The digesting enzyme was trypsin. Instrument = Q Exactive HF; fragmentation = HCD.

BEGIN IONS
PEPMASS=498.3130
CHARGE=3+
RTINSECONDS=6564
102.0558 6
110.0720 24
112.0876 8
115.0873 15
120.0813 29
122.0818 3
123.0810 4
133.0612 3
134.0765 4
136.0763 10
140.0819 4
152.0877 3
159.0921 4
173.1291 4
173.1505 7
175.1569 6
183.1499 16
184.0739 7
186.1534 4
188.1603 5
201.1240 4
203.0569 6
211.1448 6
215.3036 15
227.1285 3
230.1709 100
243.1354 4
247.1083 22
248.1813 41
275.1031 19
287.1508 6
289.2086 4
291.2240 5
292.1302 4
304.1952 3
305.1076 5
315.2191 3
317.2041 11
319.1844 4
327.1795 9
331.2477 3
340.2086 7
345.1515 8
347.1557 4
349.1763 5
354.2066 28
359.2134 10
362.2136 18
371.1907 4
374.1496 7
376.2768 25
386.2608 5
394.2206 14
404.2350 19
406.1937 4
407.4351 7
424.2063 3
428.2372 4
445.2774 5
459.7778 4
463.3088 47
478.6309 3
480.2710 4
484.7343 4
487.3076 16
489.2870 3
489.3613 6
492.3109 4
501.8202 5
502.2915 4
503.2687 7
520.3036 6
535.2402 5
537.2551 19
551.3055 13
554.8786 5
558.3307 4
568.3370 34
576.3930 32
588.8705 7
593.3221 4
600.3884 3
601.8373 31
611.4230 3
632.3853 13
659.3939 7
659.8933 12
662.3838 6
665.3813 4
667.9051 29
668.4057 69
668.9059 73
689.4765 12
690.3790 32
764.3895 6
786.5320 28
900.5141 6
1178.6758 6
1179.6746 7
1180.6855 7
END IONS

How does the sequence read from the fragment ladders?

Precursor m/z 498.3130, charge 3+, neutral mass 1491.917 Da.

y series, reading in from the C-terminus, initial value water plus a proton (19.018):
y1 376.2768: +357.2590 = K(+229.16)
y2 463.3088: +87.0320 = S
y3 576.3930: +113.0842 = L/I
y4 689.4765: +113.0835 = L/I
y5 786.5320: +97.0555 = P
MH+ exceeds the last y ion by 706.39, corresponding to an unread stretch

Beginning at a proton (1.007), read the b ions from the N-terminus:
b1 317.2041: +316.1968 = S with the terminal +229.16
b2 404.2350: +87.0309 = S
b3 551.3055: +147.0705 = F

Across the two ladders, b 551.3055 to the complement of y 786.5320: 156.09 = R

The peptide in the match is (tmt)-SSFRPLLSK(tmt), at 1491.918 Da by calculation. The masses do not tell L from I, so that choice is not read from the ladders.

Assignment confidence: 99%
Matched peaks: 230.1709 cleaved tag | 463.3088 y2 | 690.3790 b4-NH3 | 576.3930 y3 | 120.0813 imm(F) | 354.2066 b4++ | 786.5320 y5 | 376.2768 y1 | 404.2350 b2 | 394.2206 b5-NH3++ | 551.3055 b3 | 689.4765 y4 | 317.2041 b1 | 112.0876 imm(R-NH3) | 588.8705 y8++ | 900.5141 b6-NH3 | 289.2086 a1 | 492.3109 precursor-H2O+++